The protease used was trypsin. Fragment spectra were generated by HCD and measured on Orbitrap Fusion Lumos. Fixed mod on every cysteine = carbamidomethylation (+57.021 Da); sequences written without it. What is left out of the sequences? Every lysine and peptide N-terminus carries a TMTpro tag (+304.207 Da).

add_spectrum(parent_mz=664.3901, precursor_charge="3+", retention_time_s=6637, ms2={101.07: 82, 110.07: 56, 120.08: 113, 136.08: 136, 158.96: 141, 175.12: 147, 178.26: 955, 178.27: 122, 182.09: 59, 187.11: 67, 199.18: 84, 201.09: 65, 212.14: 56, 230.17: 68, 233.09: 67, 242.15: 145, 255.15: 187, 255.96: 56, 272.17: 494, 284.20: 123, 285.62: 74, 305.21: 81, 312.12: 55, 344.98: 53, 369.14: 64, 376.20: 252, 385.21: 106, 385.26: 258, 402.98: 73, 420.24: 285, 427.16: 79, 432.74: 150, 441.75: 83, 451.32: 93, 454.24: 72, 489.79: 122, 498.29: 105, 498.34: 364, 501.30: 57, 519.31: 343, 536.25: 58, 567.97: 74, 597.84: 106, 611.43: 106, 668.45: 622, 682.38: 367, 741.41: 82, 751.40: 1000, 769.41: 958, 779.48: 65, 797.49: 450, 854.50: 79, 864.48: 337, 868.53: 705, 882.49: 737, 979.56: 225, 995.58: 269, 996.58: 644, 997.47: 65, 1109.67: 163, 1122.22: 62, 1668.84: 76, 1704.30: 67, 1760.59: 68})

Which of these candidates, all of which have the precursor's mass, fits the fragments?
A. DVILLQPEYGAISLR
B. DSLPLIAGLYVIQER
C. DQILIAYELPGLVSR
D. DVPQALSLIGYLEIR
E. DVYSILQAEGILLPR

The answer is E. Matches among the b and y ions: 3 for A, 2 for B, 2 for C, 3 for D and 16 for E.

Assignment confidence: very strong
Peaks accounted for: imm Q 101.07 | imm Y 136.08 | y1 175.12 | int AE 201.09 | int LQ 242.15 | y2-NH3 255.15 | y2 272.17 | int GIL 284.20 | cleaved tag 305.21 | y3 385.26 | b1 420.24 | y9-H2O++ 489.79 | y4 498.34 | b2-H2O 501.30 | b2 519.31 | y5 611.43 | y6 668.45 | b3 682.38 | a4 741.41 | b4-H2O 751.40 | b4 769.41 | y7-H2O 779.48 | y7 797.49 | b5-H2O 864.48 | y8 868.53 | b5 882.49 | y9-NH3 979.56 | b6 995.58 | y9 996.58 | y10 1109.67